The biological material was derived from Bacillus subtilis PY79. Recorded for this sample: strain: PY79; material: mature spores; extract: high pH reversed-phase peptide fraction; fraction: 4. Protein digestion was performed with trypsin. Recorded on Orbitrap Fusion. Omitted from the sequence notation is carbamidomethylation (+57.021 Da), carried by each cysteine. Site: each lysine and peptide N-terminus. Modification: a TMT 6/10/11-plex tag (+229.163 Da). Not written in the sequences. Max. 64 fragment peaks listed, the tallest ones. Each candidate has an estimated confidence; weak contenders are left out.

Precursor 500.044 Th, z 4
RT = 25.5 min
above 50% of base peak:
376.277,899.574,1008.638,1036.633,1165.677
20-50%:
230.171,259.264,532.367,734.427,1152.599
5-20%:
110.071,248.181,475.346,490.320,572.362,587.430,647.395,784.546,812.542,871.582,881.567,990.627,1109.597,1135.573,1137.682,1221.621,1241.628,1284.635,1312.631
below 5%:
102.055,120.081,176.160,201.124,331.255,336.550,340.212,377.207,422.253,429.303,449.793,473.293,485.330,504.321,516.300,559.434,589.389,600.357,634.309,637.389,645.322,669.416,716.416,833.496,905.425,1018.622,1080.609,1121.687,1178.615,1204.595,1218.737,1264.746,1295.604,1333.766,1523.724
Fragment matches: {"a5": 1008.638, "b6": 1165.677, "b5": 1036.633, "y1": 376.277, "b4": 899.574, "y3": 532.367, "cleaved tag": 230.171, "a6": 1137.682, "a4": 871.582, "b3": 812.542, "y2": 475.346, "Imm-H": 110.071, "b4-H2O": 881.567, "b1": 587.430, "a3": 784.546, "Imm-E": 102.055, "b5-H2O": 1018.622, "a1": 559.434, "b7": 1264.746, "b8-H2O": 1333.766, "y5-NH3": 716.416, "b7^3": 422.253, "y8-H2O": 1080.609}
Rank 1: KPQSHEVSNGVK
Reliability: fairly high
PTMs: only the fixed ones | Chemical formula: C79[13C]12H152N21[15N]3O25 | Calculated monoisotopic mass: 1996.1674 Da | Source protein: 5-deoxy-glucuronate isomerase (iolB, P42413) | Residues: 7-18 | Precursor neutral mass: 1996.147 Da | Stretches of unproven order: P2-Q3, S8-N9